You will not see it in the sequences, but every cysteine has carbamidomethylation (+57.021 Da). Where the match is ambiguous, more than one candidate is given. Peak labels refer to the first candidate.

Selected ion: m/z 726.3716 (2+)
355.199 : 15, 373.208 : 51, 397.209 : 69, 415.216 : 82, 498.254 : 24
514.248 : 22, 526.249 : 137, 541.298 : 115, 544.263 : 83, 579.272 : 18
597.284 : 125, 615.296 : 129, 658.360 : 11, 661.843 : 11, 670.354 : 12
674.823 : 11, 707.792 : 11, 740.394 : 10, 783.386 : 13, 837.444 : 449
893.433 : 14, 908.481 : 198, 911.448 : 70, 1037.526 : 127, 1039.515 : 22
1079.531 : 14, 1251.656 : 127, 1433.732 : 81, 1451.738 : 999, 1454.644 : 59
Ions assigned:
373.208 → y3
541.298 → y5
740.394 → y7
837.444 → y8
908.481 → y9
1037.526 → y10
1251.656 → y11
661.843 → y12²⁺
415.216 → b3
544.263 → b4
615.296 → b5
783.386 → b7
911.448 → b8
1079.531 → b10
355.199 → y3-H2O
397.209 → b3-H2O
526.249 → b4-H2O
597.284 → b5-H2O
893.433 → b8-H2O
1451.738 → p
Assignment: EAK(hib)EAPAQPAPEK (probable)
Mods: hydroxyisobutyrylation on K3 | Elemental formula: C63H102N16O23 | Calculated monoisotopic mass: 1450.7304 Da | Share of listed intensity explained: 91% | Cleavages seen: 9 of 12 | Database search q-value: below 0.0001 | Source protein: Splicing factor 3A subunit 2 (Sf3a2, G3UVU2) | Location: 89-101 | Protein's organism: Mus musculus

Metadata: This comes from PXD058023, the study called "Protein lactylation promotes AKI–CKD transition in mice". The sample was taken from Mus musculus. The sample: material: kidney. Digestion was done with trypsin. Analysis was carried out on timsTOF Pro. Note that fragments of known charge are reported as if singly charged.